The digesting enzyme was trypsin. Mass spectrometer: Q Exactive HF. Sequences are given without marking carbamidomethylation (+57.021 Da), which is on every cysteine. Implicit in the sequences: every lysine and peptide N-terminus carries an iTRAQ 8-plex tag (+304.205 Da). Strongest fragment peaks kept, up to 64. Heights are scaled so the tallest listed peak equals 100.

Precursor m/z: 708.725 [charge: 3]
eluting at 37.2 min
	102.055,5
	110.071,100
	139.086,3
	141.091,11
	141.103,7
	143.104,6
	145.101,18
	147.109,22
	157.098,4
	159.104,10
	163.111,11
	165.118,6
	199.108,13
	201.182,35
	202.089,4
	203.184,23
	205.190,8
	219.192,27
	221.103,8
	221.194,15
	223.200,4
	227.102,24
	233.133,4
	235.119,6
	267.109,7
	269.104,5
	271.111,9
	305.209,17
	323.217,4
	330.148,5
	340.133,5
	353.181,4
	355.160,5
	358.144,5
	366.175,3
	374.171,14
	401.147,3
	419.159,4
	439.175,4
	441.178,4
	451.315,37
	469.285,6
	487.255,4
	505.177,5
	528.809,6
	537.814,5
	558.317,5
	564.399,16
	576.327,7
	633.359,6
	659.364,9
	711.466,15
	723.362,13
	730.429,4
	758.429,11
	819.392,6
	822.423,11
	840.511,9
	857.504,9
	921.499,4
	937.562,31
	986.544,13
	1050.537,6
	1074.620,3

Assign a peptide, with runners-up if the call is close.
PSSM[Oxidation]VVEHPEFLK - 99%

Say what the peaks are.
102.06 -> immonium E | 110.07 -> immonium H | 305.21 -> tag ion | 366.18 -> internal VEH | 374.17 -> internal PEF | 451.32 -> y1 | 469.29 -> y5^2 | 487.26 -> internal PEFL | 528.81 -> y6-18^2 | 537.81 -> y6^2 | 558.32 -> b3-18 | 564.40 -> y2 | 576.33 -> b3 | 659.36 -> b4-64 | 711.47 -> y3 | 723.36 -> b4 | 758.43 -> b5-64 | 822.42 -> b5 | 840.51 -> y4 | 857.50 -> b6-64 | 921.50 -> b6 | 937.56 -> y5 | 986.54 -> b7-64 | 1050.54 -> b7 | 1074.62 -> y6